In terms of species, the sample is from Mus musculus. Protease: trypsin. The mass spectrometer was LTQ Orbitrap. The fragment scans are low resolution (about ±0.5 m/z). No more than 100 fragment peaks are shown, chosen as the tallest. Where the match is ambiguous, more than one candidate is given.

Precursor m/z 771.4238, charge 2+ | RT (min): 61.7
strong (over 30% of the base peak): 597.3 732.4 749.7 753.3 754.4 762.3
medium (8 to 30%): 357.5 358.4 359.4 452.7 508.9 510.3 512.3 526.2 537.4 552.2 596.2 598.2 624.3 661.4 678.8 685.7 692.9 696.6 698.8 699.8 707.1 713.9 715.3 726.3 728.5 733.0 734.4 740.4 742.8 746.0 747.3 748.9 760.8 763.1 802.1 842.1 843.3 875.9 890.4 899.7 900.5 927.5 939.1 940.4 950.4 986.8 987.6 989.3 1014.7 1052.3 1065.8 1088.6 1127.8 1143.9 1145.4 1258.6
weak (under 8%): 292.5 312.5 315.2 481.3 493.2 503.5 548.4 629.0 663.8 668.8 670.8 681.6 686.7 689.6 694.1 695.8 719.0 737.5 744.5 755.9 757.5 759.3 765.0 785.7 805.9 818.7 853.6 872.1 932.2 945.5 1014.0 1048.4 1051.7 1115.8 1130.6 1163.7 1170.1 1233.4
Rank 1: LGLLGTSGFVSSNQR[Label:13C(6)]
How sure: 0.99
Lower-ranked matches: none close
Modified residues: a heavy SILAC label on R15
Elemental formula: C60[13C]6H110N20O22
Theoretical neutral mass: 1540.8305 Da
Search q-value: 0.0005
Neutral mass: 1540.833 Da
Order not fixed by the main ion series: L1-L3, L4-G5, G8-V10, S12-R15
Peaks accounted for: y4 510.3, y5 597.3, y8 900.5, y9 987.6, y10 1088.6, y12 1258.6, b10 945.5, y4-NH3 493.2, b6-H2O 537.4, b7-H2O 624.3, b10-H2O 927.5, b11-H2O 1014.7, prec-H2O(2+) 762.3, y5+i 598.2